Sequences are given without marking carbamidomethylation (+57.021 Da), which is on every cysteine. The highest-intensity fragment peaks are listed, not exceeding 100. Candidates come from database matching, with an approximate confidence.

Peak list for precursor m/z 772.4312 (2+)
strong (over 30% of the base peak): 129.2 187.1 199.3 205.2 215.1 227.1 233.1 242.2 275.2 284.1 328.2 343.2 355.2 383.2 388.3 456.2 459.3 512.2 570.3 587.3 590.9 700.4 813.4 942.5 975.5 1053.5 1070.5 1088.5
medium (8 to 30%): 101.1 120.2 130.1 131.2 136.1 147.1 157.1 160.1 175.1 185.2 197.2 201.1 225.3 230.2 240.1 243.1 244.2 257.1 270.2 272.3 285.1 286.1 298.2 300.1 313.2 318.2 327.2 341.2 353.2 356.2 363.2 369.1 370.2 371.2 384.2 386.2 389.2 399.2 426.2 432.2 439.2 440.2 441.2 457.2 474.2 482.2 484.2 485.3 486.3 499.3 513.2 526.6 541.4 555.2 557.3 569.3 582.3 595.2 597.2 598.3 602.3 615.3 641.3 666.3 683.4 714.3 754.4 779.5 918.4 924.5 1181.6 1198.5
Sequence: MTLQQEIIQALGAK
Confidence: 0.99
Other candidates: none
PTMs: none | Calculated mass: 1542.8440 Da | Mass error: +2.5 ppm | Matched intensity: 36% | Cleavages seen: 11 of 13 | Observed mass: 1542.848 Da
Peak labels: 147.1 y1, 201.1 y2-NH3, 215.1 b2-H2O, 233.1 b2, 257.1 y3-H2O, 275.2 y3, 318.2 a3, 328.2 b3-H2O, 371.2 y4-NH3, 388.3 y4, 389.2 y4 isotope, 456.2 b4-H2O, 459.3 y5, 474.2 b4, 569.3 y6-H2O, 587.3 y6, 602.3 b5, 683.4 y7-NH3, 700.4 y7, 714.3 b6-NH3, 813.4 y8, 924.5 y9-H2O, 942.5 y9, 1070.5 y10, 1198.5 y11

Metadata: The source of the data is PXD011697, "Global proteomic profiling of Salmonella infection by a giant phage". The origin of the sample is Salmonella phage SPN3US. Experimental condition: material: cells; medium: M9CA medium with glucose. For digestion, trypsin was used. Source instrument: Orbitrap Fusion Lumos. Expect fragment mass errors of up to 0.5 m/z.